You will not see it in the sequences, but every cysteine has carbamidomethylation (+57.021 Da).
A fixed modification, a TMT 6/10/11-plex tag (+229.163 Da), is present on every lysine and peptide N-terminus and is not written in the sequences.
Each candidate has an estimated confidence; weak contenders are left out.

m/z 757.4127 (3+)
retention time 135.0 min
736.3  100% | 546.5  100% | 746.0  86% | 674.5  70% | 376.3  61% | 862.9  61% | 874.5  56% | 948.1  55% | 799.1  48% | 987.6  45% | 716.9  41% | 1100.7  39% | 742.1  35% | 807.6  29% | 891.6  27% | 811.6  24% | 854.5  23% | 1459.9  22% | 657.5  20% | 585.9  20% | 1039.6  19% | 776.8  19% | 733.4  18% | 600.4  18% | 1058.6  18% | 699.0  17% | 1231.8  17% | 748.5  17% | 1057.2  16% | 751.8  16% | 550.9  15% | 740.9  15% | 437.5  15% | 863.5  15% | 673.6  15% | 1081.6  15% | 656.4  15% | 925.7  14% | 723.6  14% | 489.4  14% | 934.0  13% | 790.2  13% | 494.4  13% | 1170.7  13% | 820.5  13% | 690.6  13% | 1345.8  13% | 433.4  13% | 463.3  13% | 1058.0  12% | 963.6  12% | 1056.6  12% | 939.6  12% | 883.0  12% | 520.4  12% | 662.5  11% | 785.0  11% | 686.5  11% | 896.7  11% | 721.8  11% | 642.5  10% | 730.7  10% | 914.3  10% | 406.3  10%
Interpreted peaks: [(376.3, "y1 +K"), (489.4, "y2 +I"), (546.5, "y3 +G"), (674.5, "y4 +Q"), (811.6, "y5 +H"), (406.3, "y5^2"), (925.7, "y6 +N"), (463.3, "y6^2"), (1039.6, "y7 +N"), (520.4, "y7^2"), (1170.7, "y8 +M"), (585.9, "y8^2"), (642.5, "y9^2 +L"), (699.0, "y10^2 +L"), (914.3, "y14^2"), (963.6, "y15^2 +V"), (874.5, "b6"), (987.6, "b7 +L"), (1100.7, "b8 +L"), (550.9, "b8^2"), (1231.8, "b9 +M"), (1345.8, "b10 +N"), (673.6, "b10^2"), (1459.9, "b11 +N"), (730.7, "b11^2"), (799.1, "b12^2 +H"), (862.9, "b13^2 +Q"), (891.6, "b14^2 +G"), (948.1, "b15^2 +I"), (656.4, "y4-18"), (657.5, "y4-17"), (790.2, "b12-18^2")]
Best candidate: DVSS[Formyl]VELLMNNHQGIK [0.40]; or DVS[Formyl]SVELLMNNHQGIK [0.40]

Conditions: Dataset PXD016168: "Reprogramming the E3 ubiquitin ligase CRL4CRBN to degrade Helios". The origin of the sample is Homo sapiens. The sample: run type: fraction series; strain: Jurkat; material: cells; health: T-cell acute lymphoblastic leukemia cell line; time: 4 hours; tmt channels: vehicle (DMSO) x3, ALV1 1 µM, ALV2 1 µM; fraction: 17. For digestion, trypsin was used. The instrument in this experiment was Orbitrap Fusion Lumos; ions were fragmented by CID. Fragment m/z values are accurate only to about 0.5.